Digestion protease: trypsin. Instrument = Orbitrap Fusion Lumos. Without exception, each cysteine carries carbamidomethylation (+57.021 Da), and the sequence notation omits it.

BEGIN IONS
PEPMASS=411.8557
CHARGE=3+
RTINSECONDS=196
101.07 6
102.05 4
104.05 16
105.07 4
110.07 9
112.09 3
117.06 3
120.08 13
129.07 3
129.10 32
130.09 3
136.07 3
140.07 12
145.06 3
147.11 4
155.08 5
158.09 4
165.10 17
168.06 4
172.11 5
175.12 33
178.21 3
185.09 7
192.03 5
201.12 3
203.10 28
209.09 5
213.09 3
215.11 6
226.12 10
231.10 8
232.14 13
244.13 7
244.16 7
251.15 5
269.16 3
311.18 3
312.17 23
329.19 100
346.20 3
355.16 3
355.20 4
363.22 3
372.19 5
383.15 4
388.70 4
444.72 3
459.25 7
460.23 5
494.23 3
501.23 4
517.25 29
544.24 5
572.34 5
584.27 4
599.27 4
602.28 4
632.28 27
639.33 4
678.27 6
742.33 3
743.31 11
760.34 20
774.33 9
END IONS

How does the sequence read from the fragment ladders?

The precursor, m/z 411.8557 with charge state 3+, has neutral mass 1232.545 Da.

y ions: C-terminus first, starting mass water plus a proton (19.018):
y1 175.12: +156.10 = R
y2 232.14: +57.02 = G
y3 329.19: +97.05 = P
y4 460.23: +131.04 = M
y5 517.25: +57.02 = G
y6 632.28: +115.03 = D
y7 760.34: +128.06 = Q
Step from the last y ion to MH+: 473.21 = a stretch of undetermined residues

Stepping through the b ions from the N-terminus, beginning from a proton (1.007):
b2 231.10: +230.09 = a gap that may be E + T, or M + V (this step gives no order)
b(n) 602.28: +371.18 = a stretch of undetermined residues
b(n) 774.33: +172.05 = a gap that may be D + G (this step gives no order)

Given the precursor mass, the b ion at 231.10 and the y ion at 760.34 break bonds that are 243.12 apart: a gap that may be D + K, or G + W, or R + S (this step gives no order)

That gives [230.09 Da][243.12 Da]QDGMPGR; these steps do not settle the rest.

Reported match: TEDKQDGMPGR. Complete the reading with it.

230.09 = TE (calculated 230.090)
243.12 = DK (calculated 243.122)
Whole peptide: calculated 1232.546 Da, measured 1232.545.

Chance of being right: 99%
Explained peaks: 101.07 immonium Q | 102.05 immonium E | 104.05 immonium M | 112.09 immonium R-NH3 | 155.08 int PG | 158.09 y1-NH3 | 165.10 y3 2+ | 175.12 y1 | 203.10 a2 | 213.09 b2-H2O | 215.11 y2-NH3 | 231.10 b2 | 232.14 y2 | 244.13 int DK | 312.17 y3-NH3 | 329.19 y3 | 372.19 int DKQ | 444.72 y8 2+ | 460.23 y4 | 501.23 int EDKQ | 517.25 y5 | 584.27 b5-H2O | 602.28 b5 | 632.28 y6 | 742.33 y7-H2O | 743.31 y7-NH3 | 760.34 y7 | 774.33 b7